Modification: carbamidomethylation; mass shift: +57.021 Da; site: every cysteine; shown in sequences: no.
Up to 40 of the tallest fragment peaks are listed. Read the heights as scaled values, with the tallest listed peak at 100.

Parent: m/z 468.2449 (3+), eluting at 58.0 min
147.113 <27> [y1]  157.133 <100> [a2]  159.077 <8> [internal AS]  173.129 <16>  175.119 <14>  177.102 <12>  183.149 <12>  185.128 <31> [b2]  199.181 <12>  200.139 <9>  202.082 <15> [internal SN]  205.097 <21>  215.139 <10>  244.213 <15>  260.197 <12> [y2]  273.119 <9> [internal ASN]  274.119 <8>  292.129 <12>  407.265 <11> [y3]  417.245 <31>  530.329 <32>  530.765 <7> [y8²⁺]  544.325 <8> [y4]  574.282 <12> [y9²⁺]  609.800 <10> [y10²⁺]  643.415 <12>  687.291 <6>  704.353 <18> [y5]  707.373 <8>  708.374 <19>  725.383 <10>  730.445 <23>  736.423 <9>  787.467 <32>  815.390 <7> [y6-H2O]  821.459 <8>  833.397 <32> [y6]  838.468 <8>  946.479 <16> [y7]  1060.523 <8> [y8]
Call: ALASNLECHFLK (prob. 99%)
Mods: only the fixed ones | Formula: C62H99N17O18S | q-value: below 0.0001 | Neutral mass: 1401.713 Da
Likely co-fragmented peptide: FGSLIIER (2+, m/z 467.77): y1 (175.12), b2 (205.10), b3 (292.13), y3 (417.25), y4 (530.33), y5 (643.42), y6 (730.45), y7 (787.47)

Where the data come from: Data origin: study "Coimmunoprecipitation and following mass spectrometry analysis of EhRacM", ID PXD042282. Organism of origin: Entamoeba histolytica HM-1:IMSS. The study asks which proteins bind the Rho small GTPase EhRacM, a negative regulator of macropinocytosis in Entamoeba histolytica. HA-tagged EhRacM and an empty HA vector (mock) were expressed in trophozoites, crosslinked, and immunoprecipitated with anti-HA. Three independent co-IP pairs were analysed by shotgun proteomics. Sample conditions: strain: HM-1:IMSS; material: trophozoites; genotype: empty vector (pEhEx-HA mock); treatment: DSP crosslinking; medium: BIS medium; extract: anti-HA co-immunoprecipitation eluate. Proteolytic enzyme: trypsin. For these measurements the instrument was Orbitrap Fusion Lumos.